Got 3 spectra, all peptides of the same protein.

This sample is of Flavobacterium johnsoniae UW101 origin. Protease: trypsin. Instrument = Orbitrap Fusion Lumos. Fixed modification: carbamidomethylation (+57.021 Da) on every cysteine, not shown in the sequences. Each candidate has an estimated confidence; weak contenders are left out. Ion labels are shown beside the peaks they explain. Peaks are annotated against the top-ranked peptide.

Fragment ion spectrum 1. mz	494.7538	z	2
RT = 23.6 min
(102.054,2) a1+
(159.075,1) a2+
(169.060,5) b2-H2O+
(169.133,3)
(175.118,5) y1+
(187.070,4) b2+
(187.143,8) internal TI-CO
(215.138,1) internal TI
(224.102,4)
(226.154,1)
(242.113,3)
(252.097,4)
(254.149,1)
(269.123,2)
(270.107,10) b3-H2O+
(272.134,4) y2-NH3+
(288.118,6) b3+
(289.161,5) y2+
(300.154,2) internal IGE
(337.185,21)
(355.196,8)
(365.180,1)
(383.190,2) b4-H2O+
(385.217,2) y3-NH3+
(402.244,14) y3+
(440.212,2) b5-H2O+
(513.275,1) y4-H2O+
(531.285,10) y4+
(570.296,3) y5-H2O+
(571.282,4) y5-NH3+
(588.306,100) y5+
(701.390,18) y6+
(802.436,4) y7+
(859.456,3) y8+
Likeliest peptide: EGTIGEINR
Conf.: 99%
Not ruled out: -

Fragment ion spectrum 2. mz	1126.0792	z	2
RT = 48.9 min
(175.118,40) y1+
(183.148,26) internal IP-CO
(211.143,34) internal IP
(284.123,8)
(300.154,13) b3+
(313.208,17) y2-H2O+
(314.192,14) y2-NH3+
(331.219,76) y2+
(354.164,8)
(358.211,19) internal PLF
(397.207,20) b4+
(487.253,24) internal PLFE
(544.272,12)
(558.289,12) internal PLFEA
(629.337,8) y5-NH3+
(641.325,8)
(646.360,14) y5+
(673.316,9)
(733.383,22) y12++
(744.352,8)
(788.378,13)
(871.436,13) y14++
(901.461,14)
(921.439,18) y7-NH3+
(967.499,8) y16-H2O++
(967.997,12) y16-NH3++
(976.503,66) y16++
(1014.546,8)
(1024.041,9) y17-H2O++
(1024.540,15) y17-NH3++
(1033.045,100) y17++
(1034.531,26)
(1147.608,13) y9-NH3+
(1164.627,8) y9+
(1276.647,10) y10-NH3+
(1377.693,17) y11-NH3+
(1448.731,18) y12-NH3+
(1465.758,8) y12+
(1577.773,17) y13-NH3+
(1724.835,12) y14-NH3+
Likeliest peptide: ADIPLFEATEIIYESIDRR
Conf.: 99%
Not ruled out: -

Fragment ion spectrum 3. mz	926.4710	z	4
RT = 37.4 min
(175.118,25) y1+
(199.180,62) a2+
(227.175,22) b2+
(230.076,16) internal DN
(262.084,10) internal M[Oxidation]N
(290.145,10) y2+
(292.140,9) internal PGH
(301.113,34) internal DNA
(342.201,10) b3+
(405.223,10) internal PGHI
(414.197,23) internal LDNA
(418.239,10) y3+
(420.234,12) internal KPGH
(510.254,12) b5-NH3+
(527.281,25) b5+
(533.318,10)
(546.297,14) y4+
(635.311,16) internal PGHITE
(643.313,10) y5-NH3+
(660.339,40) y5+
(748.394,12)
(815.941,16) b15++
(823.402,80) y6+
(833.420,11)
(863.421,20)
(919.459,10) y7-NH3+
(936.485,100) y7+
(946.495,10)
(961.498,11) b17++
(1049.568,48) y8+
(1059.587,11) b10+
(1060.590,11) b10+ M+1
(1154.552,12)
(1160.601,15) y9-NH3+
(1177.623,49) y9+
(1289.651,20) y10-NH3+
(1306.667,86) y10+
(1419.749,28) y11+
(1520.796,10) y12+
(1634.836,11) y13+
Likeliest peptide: LLDNAIKPGHITEIDYQM[Oxidation]NTIEQILYNQKDR
Conf.: 99%
Not ruled out: -

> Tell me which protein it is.
Limiting CO2-inducible protein B/C beta carbonyic anhydrase domain-containing protein (Fjoh_4605, A5FB11).

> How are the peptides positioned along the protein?
EGTIGEINR (111-119), LLDNAIKPGHITEIDYQMNTIEQILYNQKDR (139-169), ADIPLFEATEIIYESIDRR (173-191).

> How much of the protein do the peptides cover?
They account for 59 of the protein's 247 residues (24%).